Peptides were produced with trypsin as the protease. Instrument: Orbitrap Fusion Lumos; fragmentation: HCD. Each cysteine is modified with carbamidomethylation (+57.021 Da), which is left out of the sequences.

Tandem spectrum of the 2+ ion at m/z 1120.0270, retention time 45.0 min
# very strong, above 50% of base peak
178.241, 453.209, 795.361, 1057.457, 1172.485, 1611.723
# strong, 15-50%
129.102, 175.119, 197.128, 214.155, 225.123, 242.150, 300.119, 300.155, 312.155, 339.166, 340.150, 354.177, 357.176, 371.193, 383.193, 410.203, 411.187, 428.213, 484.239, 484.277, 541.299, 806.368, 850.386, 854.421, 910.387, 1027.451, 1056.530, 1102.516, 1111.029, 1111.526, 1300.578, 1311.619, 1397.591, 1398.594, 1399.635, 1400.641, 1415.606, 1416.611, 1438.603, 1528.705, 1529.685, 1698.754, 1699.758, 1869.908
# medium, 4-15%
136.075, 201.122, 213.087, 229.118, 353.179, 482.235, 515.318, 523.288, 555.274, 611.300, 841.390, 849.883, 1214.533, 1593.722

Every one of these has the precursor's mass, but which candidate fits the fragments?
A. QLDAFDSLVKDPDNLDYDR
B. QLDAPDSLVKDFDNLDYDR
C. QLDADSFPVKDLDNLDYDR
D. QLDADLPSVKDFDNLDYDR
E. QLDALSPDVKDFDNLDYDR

E, peptide QLDALSPDVKDFDNLDYDR.

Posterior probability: 99%
Peak assignments: 136.075 is imm. Y, 175.119 is y1, 201.122 is int LS, 213.087 is int PD, 214.155 is a2, 225.123 is b2-NH3, 229.118 is int LD, 242.150 is b2, 300.119 is int SPD, 300.155 is int LDA, 312.155 is int PDV, 339.166 is b3-H2O, 340.150 is b3-NH3, 357.176 is b3, 410.203 is b4-H2O, 411.187 is b4-NH3, 428.213 is b4, 453.209 is y3, 523.288 is b5-H2O, 541.299 is b5, 555.274 is int PDVKD, 611.300 is b6-NH3, 795.361 is y6, 806.368 is y13++, 849.883 is y14++, 910.387 is y7, 1057.457 is y8, 1111.029 is precursor-H2O++, 1111.526 is precursor-H2O++ 13C, 1172.485 is y9, 1300.578 is y10, 1399.635 is y11, 1400.641 is y11 13C, 1593.722 is y13-H2O, 1611.723 is y13, 1698.754 is y14, 1699.758 is y14 13C